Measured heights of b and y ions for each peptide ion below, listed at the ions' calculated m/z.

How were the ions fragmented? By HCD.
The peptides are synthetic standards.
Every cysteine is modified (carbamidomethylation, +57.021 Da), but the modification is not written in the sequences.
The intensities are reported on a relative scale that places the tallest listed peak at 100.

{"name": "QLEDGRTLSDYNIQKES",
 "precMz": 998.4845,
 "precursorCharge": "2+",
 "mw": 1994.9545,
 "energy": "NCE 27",
 "data": [[242.150,14.37,"b2"],[363.187,65.82,"y3"],[371.193,5.00,"b3"],[457.241,2.96,"b8++"],[486.219,8.94,"b4"],[491.246,30.54,"y4"],[604.330,9.36,"y5"],[639.802,3.27,"b11++"],[696.823,27.69,"b12++"],[699.342,3.44,"b6"],[718.373,9.71,"y6"],[753.365,12.61,"b13++"],[755.878,23.47,"y13++"],[800.390,5.90,"b7"],[813.392,7.13,"y14++"],[817.394,9.57,"b14++"],[877.913,8.02,"y15++"],[881.436,37.50,"y7"],[881.442,37.50,"b15++"],[913.474,13.31,"b8"],[934.455,4.40,"y16++"],[945.963,100.00,"b16++"],[996.463,5.14,"y8"],[1000.506,8.11,"b9"],[1083.495,7.35,"y9"],[1115.533,37.74,"b10"],[1278.596,8.95,"b11"],[1392.639,18.27,"b12"],[1505.723,30.86,"b13"],[1633.782,19.27,"b14"]]}

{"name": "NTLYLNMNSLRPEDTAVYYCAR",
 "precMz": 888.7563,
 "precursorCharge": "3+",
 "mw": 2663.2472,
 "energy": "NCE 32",
 "data": [[175.119,8.18,"y1"],[216.098,32.35,"b2"],[246.156,2.40,"y2"],[329.182,22.18,"b3"],[406.187,1.64,"y3"],[492.245,6.39,"b4"],[569.250,5.31,"y4"],[672.798,1.62,"y11++"],[732.313,7.45,"y5"],[750.849,10.14,"y12++"],[807.391,6.65,"y13++"],[831.382,4.20,"y6"],[850.907,12.18,"y14++"],[902.419,2.58,"y7"],[907.928,21.18,"y15++"],[973.448,22.97,"y16++"],[1003.467,23.12,"y8"],[1030.470,82.18,"y17++"],[1087.012,75.29,"y18++"],[1118.494,5.45,"y9"],[1168.544,100.00,"y19++"],[1225.086,37.96,"y20++"],[1344.589,20.74,"y11"]]}

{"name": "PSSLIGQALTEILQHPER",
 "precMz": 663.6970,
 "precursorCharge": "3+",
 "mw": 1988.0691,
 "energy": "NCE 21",
 "data": [[175.119,4.28,"y1"],[185.092,20.91,"b2"],[272.124,12.21,"b3"],[333.670,4.62,"y5++"],[385.208,24.71,"b4"],[390.212,5.47,"y6++"],[401.214,14.11,"y3"],[446.754,6.23,"y7++"],[498.292,28.27,"b5"],[538.273,15.08,"y4"],[618.341,10.03,"y10++"],[666.332,13.81,"y5"],[717.889,13.98,"y12++"],[746.399,100.00,"y13++"],[754.409,4.91,"b8"],[779.416,6.54,"y6"],[794.938,10.87,"b15++"],[802.941,53.81,"y14++"],[859.483,13.81,"y15++"],[867.493,6.15,"b9"],[902.999,56.64,"y16++"],[946.515,27.59,"y17++"],[1122.590,5.89,"y9"]]}

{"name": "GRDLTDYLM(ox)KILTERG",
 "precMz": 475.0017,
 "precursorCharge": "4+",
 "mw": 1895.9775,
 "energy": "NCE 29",
 "data": [[232.140,6.21,"y2"],[272.148,20.86,"b5++"],[329.157,31.67,"b3"],[329.661,6.76,"b6++"],[361.183,18.88,"y3"],[408.751,13.56,"y7++"],[411.193,5.84,"b7++"],[413.897,9.19,"y10+++"],[442.241,60.16,"b4"],[462.231,100.00,"y4"],[482.268,92.33,"y8++"],[538.810,93.65,"y9++"],[543.289,27.32,"b5"],[575.315,77.88,"y5"],[620.342,58.50,"y10++"],[658.315,95.41,"b6"],[661.842,20.28,"b11++"],[677.855,47.56,"y11++"],[688.399,40.80,"y6"],[728.379,7.02,"y12++"],[816.494,31.67,"y7"],[821.379,19.95,"b7"],[1081.498,6.95,"b9"]]}

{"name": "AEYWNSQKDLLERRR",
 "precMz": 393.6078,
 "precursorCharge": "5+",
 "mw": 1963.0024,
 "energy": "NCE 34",
 "data": [[163.112,7.79,"y3+++"],[166.114,2.38,"y2++"],[175.119,100.00,"y1"],[201.087,25.83,"b2"],[244.164,18.81,"y3++"],[281.515,9.29,"y6+++"],[308.686,5.26,"y4++"],[331.220,3.91,"y2"],[365.228,13.89,"y5++"],[421.770,60.30,"y6++"],[434.253,11.27,"y10+++"],[472.267,12.04,"y11+++"],[479.283,51.51,"y7++"],[487.321,6.60,"y3"],[543.331,43.12,"y8++"],[607.360,16.42,"y9++"],[650.876,27.81,"y10++"],[707.897,19.36,"y11++"]]}

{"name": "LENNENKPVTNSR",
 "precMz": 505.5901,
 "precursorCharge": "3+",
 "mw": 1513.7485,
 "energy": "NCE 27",
 "data": [[175.119,0.53,"y1"],[239.124,0.97,"y4++"],[243.134,24.95,"b2"],[262.151,1.07,"y2"],[337.185,12.65,"y6++"],[357.177,1.96,"b3"],[376.194,2.96,"y3"],[401.233,2.49,"y7++"],[421.704,0.51,"b7++"],[458.254,5.61,"y8++"],[470.230,0.51,"b8++"],[471.220,1.65,"b4"],[477.242,11.71,"y4"],[519.764,0.39,"b9++"],[522.775,4.72,"y9++"],[570.288,0.12,"b10++"],[576.310,4.02,"y5"],[579.797,12.59,"y10++"],[600.262,2.55,"b5"],[636.818,100.00,"y11++"],[670.826,0.15,"b12++"],[673.363,30.86,"y6"],[701.339,42.80,"y12++"],[714.305,0.94,"b6"],[801.458,1.22,"y7"],[842.400,1.00,"b7"],[915.501,1.61,"y8"],[1044.543,0.46,"y9"]]}

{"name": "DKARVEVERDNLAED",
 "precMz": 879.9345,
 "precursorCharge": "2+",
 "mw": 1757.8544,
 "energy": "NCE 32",
 "data": [[315.166,2.77,"b3"],[471.267,4.38,"b4"],[599.812,26.15,"b10++"],[656.834,6.58,"b11++"],[699.378,8.10,"b6"],[713.376,2.73,"b12++"],[722.855,3.65,"y12++"],[748.894,2.83,"b13++"],[758.374,5.26,"y13++"],[813.416,25.39,"b14++"],[822.421,100.00,"y14++"],[832.380,7.78,"y7"],[927.489,3.34,"b8"],[1060.491,5.65,"y9"],[1189.533,3.07,"y10"],[1288.602,7.26,"y11"]]}

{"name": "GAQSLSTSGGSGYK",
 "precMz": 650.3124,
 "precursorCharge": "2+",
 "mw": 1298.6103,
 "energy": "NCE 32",
 "data": [[129.066,14.44,"b2"],[147.113,6.82,"y1"],[257.124,14.87,"b3"],[310.176,1.72,"y2"],[344.156,14.51,"b4"],[367.198,5.09,"y3"],[422.196,6.19,"y9++"],[454.230,4.94,"y4"],[457.241,4.60,"b5"],[511.251,6.95,"y5"],[568.273,22.68,"y6"],[586.283,2.10,"y12++"],[655.305,23.57,"y7"],[756.352,30.74,"y8"],[843.384,100.00,"y9"],[956.468,28.61,"y10"],[1043.500,43.31,"y11"]]}

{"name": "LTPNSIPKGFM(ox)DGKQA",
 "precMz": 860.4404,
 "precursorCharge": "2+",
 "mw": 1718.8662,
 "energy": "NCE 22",
 "data": [[218.114,3.35,"y2"],[403.230,5.36,"y4"],[513.267,2.21,"b5"],[518.257,1.08,"y5"],[626.351,9.55,"b6"],[647.827,1.52,"y12++"],[751.887,6.13,"b14++"],[753.375,100.00,"y14++"],[803.898,5.04,"y15++"],[815.917,14.87,"b15++"],[869.382,1.78,"y8"],[1094.530,24.60,"y10"],[1207.614,1.43,"y11"],[1294.646,1.79,"y12"],[1317.651,2.38,"b12"],[1502.767,1.91,"b14"],[1505.742,2.23,"y14"]]}

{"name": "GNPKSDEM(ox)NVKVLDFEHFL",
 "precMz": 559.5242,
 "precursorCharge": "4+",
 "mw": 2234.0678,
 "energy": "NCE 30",
 "data": [[132.102,33.25,"y1"],[172.072,74.51,"b2"],[279.170,25.63,"y2"],[346.674,12.57,"y5++"],[404.187,4.31,"y6++"],[416.229,31.64,"y3"],[416.233,31.64,"y10+++"],[545.272,21.01,"y4"],[546.273,9.22,"y13+++"],[564.275,5.53,"b15+++"],[574.311,15.26,"y9++"],[623.845,8.53,"y10++"],[656.324,5.04,"y16+++"],[658.319,18.64,"b12++"],[680.867,16.46,"y11++"],[688.675,100.00,"y17+++"],[692.340,31.32,"y5"],[728.321,6.10,"b7"],[772.375,12.71,"b14++"],[807.367,36.72,"y6"],[919.935,31.69,"y15++"],[920.451,52.64,"y7"],[1019.520,15.32,"y8"],[1147.615,9.77,"y9"]]}